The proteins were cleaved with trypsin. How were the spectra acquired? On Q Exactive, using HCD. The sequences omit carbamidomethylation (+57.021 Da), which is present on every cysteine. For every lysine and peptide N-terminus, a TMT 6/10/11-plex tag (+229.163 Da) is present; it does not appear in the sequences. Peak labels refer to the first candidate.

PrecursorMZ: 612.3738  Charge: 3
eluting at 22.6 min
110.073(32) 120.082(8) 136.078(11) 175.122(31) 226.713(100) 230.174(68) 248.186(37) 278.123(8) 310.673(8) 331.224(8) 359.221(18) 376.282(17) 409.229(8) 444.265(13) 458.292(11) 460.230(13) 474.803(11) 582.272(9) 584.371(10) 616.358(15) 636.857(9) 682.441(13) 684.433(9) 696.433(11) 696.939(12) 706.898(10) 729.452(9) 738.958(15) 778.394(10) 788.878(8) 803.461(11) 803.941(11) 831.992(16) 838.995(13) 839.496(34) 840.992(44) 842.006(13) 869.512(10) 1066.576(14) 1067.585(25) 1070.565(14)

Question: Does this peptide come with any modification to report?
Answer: No, there is none to report.

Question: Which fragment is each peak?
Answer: 120.08 Imm-F, 175.12 y1, 230.17 cleaved tag, 331.22 a1, 359.22 b1, 444.27 y4, 458.29 b2, 474.80 y6²⁺, 616.36 b4, 696.43 b9²⁺, 696.94 b9²⁺ M+1, 729.45 b5, 738.96 y12²⁺, 869.51 b7-H2O

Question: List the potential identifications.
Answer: EVTGIASFKPATR [0.99]

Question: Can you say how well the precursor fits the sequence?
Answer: The calculated m/z is 612.3646, so the error is +15.1 ppm.

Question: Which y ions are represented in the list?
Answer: y1, y4, y6 and y12.

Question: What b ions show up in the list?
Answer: b1, b2, b4, b5 and b9.

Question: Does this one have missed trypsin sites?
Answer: No.